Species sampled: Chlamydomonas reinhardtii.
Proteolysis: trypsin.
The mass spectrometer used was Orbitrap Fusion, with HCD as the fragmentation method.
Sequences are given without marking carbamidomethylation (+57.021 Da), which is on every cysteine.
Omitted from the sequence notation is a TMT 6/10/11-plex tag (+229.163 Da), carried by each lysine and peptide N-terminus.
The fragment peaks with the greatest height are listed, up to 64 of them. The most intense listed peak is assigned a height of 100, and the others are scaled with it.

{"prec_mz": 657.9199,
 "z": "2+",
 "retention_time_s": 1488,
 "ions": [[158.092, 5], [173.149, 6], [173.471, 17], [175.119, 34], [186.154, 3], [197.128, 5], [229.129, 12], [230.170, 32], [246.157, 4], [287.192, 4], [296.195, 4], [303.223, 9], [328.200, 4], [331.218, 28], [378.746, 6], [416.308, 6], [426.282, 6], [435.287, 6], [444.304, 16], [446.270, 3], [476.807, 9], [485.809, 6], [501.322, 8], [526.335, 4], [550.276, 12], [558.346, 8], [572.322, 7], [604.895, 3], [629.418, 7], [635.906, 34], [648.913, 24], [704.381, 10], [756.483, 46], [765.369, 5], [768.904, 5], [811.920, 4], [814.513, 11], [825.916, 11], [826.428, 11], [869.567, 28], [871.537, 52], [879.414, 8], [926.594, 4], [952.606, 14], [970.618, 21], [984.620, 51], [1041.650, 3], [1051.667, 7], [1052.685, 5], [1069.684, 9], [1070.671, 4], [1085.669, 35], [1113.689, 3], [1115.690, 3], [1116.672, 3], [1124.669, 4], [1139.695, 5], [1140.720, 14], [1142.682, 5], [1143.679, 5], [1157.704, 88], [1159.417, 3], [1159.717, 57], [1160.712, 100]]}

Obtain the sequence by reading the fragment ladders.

The precursor at m/z 657.9199, charge 2+, has a neutral mass of 1313.825 Da.

y series (read from the C-terminus; start 19.018, water plus a proton):
y1 175.119: +156.101 = R
y2 246.157: +71.038 = A
y4 446.270: +200.113 = a gap that fits L/I + S, or T + V (order open)
y? 814.513: +368.243 = an unread stretch
y? 871.537: +57.024 = G
y? 984.620: +113.083 = L/I
MH+ minus the last y ion: 330.21 = T with the terminal +229.16

In the b series, reading runs from the N-terminus and begins at a proton (1.007):
b1 331.218: +330.211 = T with the terminal +229.16
b2 444.304: +113.086 = L/I
b3 501.322: +57.018 = G
b4 558.346: +57.024 = G
b6 756.483: +198.137 = possibly V + V
b7 869.567: +113.084 = L/I
b8 970.618: +101.051 = T
b9 1069.684: +99.066 = V
b10 1140.720: +71.036 = A
Last b ion to whole peptide (MH+, less water): 156.10 = R

Putting the steps together: TLGG(198.137 Da)LTVAR. This is not a full sequence. L = Leu or Ile.

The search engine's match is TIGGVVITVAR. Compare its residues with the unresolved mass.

198.137 Da is VV, whose residues add up to 198.137.
Its calculated mass is 1313.823 Da, and the precursor gives 1313.825.

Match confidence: near certain, 99%
Fragment matches:
| m/z | ion |
|---|---|
| 158.092 | y(1)-NH3 |
| 175.119 | y(1) |
| 229.129 | y(2)-NH3 |
| 230.170 | cleaved tag |
| 246.157 | y(2) |
| 303.223 | a(1) |
| 328.200 | y(3)-NH3 |
| 331.218 | b(1) |
| 416.308 | a(2) |
| 444.304 | b(2) |
| 446.270 | y(4) |
| 501.322 | b(3) |
| 558.346 | b(4) |
| 648.913 | prec-H2O²⁺ |
| 756.483 | b(6) |
| 814.513 | y(8) |
| 869.567 | b(7) |
| 871.537 | y(9) |
| 952.606 | b(8)-H2O |
| 970.618 | b(8) |
| 984.620 | y(10) |
| 1051.667 | b(9)-H2O |
| 1069.684 | b(9) |
| 1140.720 | b(10) |